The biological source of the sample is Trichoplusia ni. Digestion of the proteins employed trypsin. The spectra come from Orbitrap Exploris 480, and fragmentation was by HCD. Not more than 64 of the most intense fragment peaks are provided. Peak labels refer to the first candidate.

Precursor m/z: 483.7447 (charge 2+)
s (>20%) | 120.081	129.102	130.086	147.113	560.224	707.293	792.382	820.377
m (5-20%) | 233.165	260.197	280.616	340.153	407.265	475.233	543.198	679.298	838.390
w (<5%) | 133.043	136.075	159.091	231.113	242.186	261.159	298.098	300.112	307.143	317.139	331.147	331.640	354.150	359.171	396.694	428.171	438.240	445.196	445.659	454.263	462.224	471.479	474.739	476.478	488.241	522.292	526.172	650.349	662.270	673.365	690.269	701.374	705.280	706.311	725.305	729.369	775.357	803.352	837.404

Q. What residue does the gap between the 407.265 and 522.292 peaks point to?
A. Peak-to-peak difference 115.027; matches aspartate (D), residue mass 115.027.

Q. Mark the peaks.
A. 147.113 -> y1 | 260.197 -> y2 | 407.265 -> y3 | 522.292 -> y4 | 650.349 -> y5 | 317.139 -> b2 | 445.196 -> b3 | 560.224 -> b4 | 280.616 -> b4²⁺ | 707.293 -> b5 | 354.150 -> b5²⁺ | 820.377 -> b6 | 129.102 -> y1-H2O | 130.086 -> y1-NH3 | 242.186 -> y2-H2O | 300.112 -> b2-NH3 | 428.171 -> b3-NH3 | 543.198 -> b4-NH3 | 690.269 -> b5-NH3 | 803.352 -> b6-NH3 | 133.043 -> a1 | 679.298 -> a5 | 792.382 -> a6 | 474.739 -> parent-H2O²⁺ | 475.233 -> parent-NH3²⁺ | 233.165 -> int. FL-CO | 261.159 -> int. FL | 120.081 -> imm F

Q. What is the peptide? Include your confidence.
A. {"C(+57.02)RQDFLK": "95%"}